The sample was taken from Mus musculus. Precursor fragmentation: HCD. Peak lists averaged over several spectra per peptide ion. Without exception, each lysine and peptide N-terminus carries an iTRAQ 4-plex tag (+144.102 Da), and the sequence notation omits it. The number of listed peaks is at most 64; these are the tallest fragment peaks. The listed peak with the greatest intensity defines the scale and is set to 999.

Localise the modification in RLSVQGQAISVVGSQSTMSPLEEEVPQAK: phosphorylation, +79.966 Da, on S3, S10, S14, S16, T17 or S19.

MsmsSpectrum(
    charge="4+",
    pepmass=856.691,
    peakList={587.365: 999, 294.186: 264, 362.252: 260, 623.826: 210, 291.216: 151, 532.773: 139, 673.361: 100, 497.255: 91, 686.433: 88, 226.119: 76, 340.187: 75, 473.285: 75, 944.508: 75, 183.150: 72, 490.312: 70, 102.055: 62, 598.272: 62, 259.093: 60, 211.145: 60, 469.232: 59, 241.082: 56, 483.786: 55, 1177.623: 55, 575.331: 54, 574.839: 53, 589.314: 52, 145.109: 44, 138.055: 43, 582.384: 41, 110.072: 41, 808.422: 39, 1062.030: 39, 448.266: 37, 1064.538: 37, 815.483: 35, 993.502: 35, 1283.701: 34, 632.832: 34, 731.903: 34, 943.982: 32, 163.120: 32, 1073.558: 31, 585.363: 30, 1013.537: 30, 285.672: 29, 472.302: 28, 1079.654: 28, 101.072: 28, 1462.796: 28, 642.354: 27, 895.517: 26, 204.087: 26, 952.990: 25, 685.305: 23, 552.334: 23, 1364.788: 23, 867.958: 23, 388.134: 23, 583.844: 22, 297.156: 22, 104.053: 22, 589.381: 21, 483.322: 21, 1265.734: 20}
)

The ion evidence from b(7)++ at 497.255, b(8)++ at 532.773 and b(9) at 1177.623 matches a modified S3 and not a modification on S10. Putting the modification on S3 matches b(7)++ at 497.255, b(8)++ at 532.773 and b(9) at 1177.623; putting it on S14 does not. For b(7)++ at 497.255, b(8)++ at 532.773 and b(9) at 1177.623, S3 gives a match and placement on S16 gives none. The modification is on S3: RLS[Phospho]VQGQAISVVGSQSTMSPLEEEVPQAK.

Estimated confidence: almost certain, 99%
What each peak is: immonium Q 101.07, immonium E 102.06, immonium M 104.05, intact tag 145.11, internal PL-CO 183.15, internal PL 211.15, internal PQ 226.12, internal EE-H2O 241.08, internal EE 259.09, y(4)-NH3++ 285.67, y(1) 291.22, y(4)++ 294.19, internal PQA 297.16, internal PLE 340.19, y(2) 362.25, internal EEE 388.13, b(7)-H3PO4++ 448.27, internal PLEE 469.23, y(3)-H2O 472.30, y(3)-NH3 473.29, b(3)-H3PO4 483.32, b(8)-H3PO4++ 483.79, y(3) 490.31, b(7)++ 497.26, b(8)++ 532.77, b(4)-H3PO4 582.38, b(10)-H3PO4++ 583.84, y(4) 587.37, b(9)++ 589.31, internal PLEEE 598.27, b(10)-H2O++ 623.83, b(10)++ 632.83, y(10)++ 642.35, b(11)-H2O++ 673.36, y(5) 686.43, b(12)++ 731.90, b(5) 808.42, y(6) 815.48, b(15)++ 867.96, b(7)-H3PO4 895.52, b(7) 993.50, b(19)-H2O++ 1062.03, b(8) 1064.54, y(8) 1073.56, b(9)-H3PO4 1079.65, b(9) 1177.62, y(10) 1283.70, b(12) 1462.80